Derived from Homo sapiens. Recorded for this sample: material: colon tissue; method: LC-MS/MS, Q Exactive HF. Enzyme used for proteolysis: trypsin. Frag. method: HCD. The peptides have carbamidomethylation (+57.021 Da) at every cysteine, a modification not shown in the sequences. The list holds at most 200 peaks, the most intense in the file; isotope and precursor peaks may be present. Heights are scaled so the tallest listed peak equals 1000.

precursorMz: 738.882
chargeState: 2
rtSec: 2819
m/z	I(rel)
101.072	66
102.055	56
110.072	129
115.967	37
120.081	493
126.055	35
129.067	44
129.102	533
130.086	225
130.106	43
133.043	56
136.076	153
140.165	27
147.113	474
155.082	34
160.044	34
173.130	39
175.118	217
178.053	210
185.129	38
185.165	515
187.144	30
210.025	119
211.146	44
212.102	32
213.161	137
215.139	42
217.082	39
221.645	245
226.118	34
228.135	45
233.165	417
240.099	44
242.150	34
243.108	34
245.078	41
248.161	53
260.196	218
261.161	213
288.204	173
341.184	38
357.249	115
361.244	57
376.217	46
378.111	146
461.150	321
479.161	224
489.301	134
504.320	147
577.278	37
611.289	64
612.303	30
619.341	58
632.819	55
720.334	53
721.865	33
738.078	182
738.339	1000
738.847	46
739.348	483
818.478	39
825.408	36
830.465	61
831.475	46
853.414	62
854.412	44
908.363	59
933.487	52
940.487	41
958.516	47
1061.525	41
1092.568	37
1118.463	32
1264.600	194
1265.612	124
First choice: VIGNCDAKDFPIK
Confidence: near certain, 99%
Mods: only the fixed ones
Formula: C65H105N17O20S
Share of listed intensity explained: 36%
From protein: Asparaginyl-tRNA synthetase (NARS2, Q96I59)
Position in protein: 117-129
Neutral mass: 1475.749 Da
What each peak is: 129.102 y1-H2O | 185.165 a2 | 120.081 immonium F | 147.113 y1 | 130.086 y1-NH3 | 260.196 y2 | 1264.600 y11 | 504.320 y4 | 213.161 b2 | 1265.612 y11 iso1 | 357.249 y3 | 619.341 y5 | 133.043 immonium C(cam) | 933.487 y8 | 130.106 y1-H2O iso1 | 818.478 y7